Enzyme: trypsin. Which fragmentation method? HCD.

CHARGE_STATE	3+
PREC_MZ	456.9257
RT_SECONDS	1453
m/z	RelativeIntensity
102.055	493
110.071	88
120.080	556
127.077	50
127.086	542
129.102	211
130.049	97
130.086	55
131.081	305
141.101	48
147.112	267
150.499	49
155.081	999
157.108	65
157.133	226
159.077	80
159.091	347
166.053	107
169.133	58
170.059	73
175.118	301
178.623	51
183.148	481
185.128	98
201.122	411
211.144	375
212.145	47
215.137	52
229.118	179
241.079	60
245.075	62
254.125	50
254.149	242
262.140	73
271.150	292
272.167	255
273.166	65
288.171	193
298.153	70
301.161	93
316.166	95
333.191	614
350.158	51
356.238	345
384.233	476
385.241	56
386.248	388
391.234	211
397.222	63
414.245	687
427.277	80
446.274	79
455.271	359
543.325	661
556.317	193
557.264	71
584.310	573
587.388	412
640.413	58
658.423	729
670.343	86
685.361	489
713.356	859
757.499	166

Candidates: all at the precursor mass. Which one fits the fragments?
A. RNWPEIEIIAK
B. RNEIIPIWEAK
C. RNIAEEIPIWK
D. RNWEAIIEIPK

Pick C, RNIAEEIPIWK. Matching b and y ions: 3 for A, 2 for B, 10 for C and 3 for D.

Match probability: 99%
Fragment assignments: 147.112 y1 +K, 333.191 y2 +W, 446.274 y3 +I, 543.325 y4 +P, 272.167 y4++, 271.150 b2 +RN, 384.233 b3 +I, 455.271 b4 +A, 584.310 b5 +E, 713.356 b6 +E, 129.102 y1-H2O, 130.086 y1-NH3, 316.166 y2-NH3, 254.125 b2-NH3, 356.238 a3, 427.277 a4, 556.317 a5, 685.361 a6, 397.222 internal PIW, 102.055 imm E, 159.091 imm W